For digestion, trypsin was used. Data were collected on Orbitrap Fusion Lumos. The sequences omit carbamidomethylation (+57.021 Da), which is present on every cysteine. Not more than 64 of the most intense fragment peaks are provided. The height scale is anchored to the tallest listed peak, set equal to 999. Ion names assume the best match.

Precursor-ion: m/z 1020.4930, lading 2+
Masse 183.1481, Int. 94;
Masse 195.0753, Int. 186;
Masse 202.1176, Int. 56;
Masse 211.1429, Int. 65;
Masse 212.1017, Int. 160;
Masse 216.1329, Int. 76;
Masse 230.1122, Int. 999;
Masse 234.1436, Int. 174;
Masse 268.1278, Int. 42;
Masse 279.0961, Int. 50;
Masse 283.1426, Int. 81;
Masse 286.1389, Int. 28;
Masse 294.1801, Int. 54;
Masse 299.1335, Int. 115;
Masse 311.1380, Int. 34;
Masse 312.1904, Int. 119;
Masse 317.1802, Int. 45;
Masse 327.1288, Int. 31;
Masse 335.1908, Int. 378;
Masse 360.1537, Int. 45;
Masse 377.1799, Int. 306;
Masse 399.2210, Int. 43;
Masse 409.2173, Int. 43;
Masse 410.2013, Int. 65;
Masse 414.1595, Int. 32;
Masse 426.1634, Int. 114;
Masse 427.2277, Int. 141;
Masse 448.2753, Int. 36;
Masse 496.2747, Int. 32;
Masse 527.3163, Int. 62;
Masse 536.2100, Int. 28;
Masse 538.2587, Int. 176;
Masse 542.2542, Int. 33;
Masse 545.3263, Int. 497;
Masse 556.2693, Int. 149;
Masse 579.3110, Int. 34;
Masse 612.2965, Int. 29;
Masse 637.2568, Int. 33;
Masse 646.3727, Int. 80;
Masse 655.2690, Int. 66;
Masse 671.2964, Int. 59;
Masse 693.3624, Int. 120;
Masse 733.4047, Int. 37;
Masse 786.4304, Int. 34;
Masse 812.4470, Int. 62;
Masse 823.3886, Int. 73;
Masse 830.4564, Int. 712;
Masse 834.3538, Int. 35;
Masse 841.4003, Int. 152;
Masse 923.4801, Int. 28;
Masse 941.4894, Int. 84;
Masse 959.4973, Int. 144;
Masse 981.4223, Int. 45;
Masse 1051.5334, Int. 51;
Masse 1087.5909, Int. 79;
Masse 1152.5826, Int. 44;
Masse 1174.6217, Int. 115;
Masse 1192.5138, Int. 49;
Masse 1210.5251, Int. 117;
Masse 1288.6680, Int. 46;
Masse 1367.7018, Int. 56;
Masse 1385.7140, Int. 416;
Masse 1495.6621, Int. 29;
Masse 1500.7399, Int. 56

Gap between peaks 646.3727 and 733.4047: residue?
Measured gap 87.0320 versus residue mass 87.0320: a match to serine (S).

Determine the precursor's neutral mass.
2038.971 Da, obtained as 2 × (m/z − 1.00728).

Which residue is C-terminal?
Residue: lysine (K).

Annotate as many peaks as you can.
y2+ 234.14, y3+ 335.19, y4+ 448.28, y5+ 545.33, y6+ 646.37, y7+ 733.40, y8+ 830.46, y9+ 959.50, y10+ 1087.59, y11+ 1174.62, y12+ 1288.67, y13+ 1385.71, y13++ 693.36, y14+ 1500.74, b2+ 230.11, b3+ 377.18, b5+ 655.27, b10+ 1210.53, b13+ 1495.66, y2-H2O+ 216.13, y3-H2O+ 317.18, y5-H2O+ 527.32, y8-H2O+ 812.45, y9-H2O+ 941.49, y13-H2O+ 1367.70, b2-H2O+ 212.10, b3-NH3+ 360.15, b5-H2O+ 637.26, b10-H2O+ 1192.51, a2+ 202.12, PI-CO internal 183.15, PI internal 211.14, PST-H2O internal 268.13, YD internal 279.10, FY-CO internal 283.14, PST internal 286.14, TPI-H2O internal 294.18, PNS internal 299.13, FY internal 311.14, TPI internal 312.19, DPN internal 327.13, STPI internal 399.22, DPNS internal 414.16, FYD internal 426.16, PNSK internal 427.23, PSTPI internal 496.27, PNSKE internal 556.27

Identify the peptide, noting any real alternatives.
TQFYDPNSKEPSTPITSK
ID confidence: almost certain

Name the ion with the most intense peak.
The ion b2+ accounts for m/z 230.1122: the first 2 residues (TQ), charge 1+.

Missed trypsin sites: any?
No cut occurred after K9, so the count is 1.